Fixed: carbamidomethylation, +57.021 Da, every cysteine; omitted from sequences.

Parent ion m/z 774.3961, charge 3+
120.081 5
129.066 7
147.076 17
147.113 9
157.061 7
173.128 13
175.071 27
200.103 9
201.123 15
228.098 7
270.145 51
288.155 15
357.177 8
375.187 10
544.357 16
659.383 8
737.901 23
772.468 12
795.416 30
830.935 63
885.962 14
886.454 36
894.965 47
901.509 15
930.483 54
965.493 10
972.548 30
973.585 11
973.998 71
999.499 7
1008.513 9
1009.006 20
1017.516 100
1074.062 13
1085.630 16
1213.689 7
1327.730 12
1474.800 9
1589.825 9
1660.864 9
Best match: SSLSSAQADFNQLAELDRQIK
Confidence in the match: 99%
Explained intensity: 96% | Cleavages seen: 17 of 20
What each peak is: 147.11 y1, 544.36 y4, 659.38 y5, 772.47 y6, 901.51 y7, 972.55 y8, 1085.63 y9, 1213.69 y10, 1327.73 y11, 1474.80 y12, 737.90 y12(2+), 1589.83 y13, 795.42 y13(2+), 1660.86 y14, 830.94 y14(2+), 894.97 y15(2+), 930.48 y16(2+), 974.00 y17(2+), 1017.52 y18(2+), 1074.06 y19(2+), 175.07 b2, 288.16 b3, 375.19 b4, 885.96 y15-H2O(2+), 886.45 y15-NH3(2+), 965.49 y17-NH3(2+), 1008.51 y18-H2O(2+), 1009.01 y18-NH3(2+), 157.06 b2-H2O, 270.15 b3-H2O, 357.18 b4-H2O, 147.08 a2, 173.13 int(SL-CO), 200.10 int(AQ), 201.12 int(SL), 120.08 Imm-F

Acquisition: Species in the dataset: Homo sapiens and Mus musculus. Sample details: strain: C57BL/6; material: cerebellum; genotype: Sacs knockout; extract: whole tissue lysate (8 M urea); method: Orbitrap Exploris 480. Protein cleavage by trypsin. For these spectra the fragmentation method was HCD.